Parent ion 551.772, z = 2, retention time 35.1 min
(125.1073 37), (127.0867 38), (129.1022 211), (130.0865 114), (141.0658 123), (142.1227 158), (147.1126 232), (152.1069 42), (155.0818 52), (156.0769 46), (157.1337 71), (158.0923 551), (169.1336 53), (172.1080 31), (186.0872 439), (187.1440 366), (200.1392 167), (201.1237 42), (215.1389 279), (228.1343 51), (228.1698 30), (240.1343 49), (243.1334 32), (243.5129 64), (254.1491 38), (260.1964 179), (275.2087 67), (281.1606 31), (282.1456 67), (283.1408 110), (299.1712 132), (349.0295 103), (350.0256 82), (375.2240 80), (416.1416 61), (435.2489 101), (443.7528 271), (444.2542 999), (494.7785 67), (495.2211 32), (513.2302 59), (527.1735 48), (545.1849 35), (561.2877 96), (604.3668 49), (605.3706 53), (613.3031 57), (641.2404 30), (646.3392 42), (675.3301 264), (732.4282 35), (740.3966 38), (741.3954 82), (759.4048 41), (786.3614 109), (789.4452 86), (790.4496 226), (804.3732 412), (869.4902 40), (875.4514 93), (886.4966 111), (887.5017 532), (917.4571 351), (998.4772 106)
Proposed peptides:
1. NALENGEDIK: 0.99
Modifications: none
Share of listed intensity explained: 38%
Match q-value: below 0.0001
Peak identities:
(125.1073 37) ?, (127.0867 38) ?, (129.1022 211) y1-H2O+, (130.0865 114) y1-NH3+, (141.0658 123) ?, (142.1227 158) ?, (147.1126 232) y1+, (152.1069 42) ?, (155.0818 52) ?, (156.0769 46) ?, (157.1337 71) ?, (158.0923 551) a2+, (169.1336 53) ?, (172.1080 31) ?, (186.0872 439) b2+, (187.1440 366) ?, (200.1392 167) ?, (201.1237 42) ?, (215.1389 279) ?, (228.1343 51) ?, (228.1698 30) ?, (240.1343 49) ?, (243.1334 32) ?, (243.5129 64) ?, (254.1491 38) ?, (260.1964 179) y2+, (275.2087 67) ?, (281.1606 31) b3-H2O+, (282.1456 67) b3-NH3+, (283.1408 110) ?, (299.1712 132) b3+, (349.0295 103) ?, (350.0256 82) ?, (375.2240 80) y3+, (416.1416 61) internal-NGED, (435.2489 101) ?, (443.7528 271) ?, (444.2542 999) ?, (494.7785 67) ?, (495.2211 32) ?, (513.2302 59) ?, (527.1735 48) ?, (545.1849 35) ?, (561.2877 96) y5+, (604.3668 49) ?, (605.3706 53) ?, (613.3031 57) ?, (641.2404 30) ?, (646.3392 42) ?, (675.3301 264) y6+, (732.4282 35) ?, (740.3966 38) ?, (741.3954 82) ?, (759.4048 41) ?, (786.3614 109) y7-H2O+, (789.4452 86) ?, (790.4496 226) ?, (804.3732 412) y7+, (869.4902 40) ?, (875.4514 93) ?, (886.4966 111) ?, (887.5017 532) ?, (917.4571 351) y8+, (998.4772 106) ?

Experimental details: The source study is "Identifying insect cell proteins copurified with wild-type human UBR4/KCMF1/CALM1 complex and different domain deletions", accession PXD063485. Sampled organism(s): Trichoplusia ni. The sample: strain: High Five cells; material: purified recombinant human UBR4/KCMF1/CALM1 complex with copurified insect proteins; extract: HisTrap affinity and size-exclusion purification. Protease for the digest: trypsin. Spectra were acquired by HCD fragmentation; the instrument was Orbitrap Exploris 480.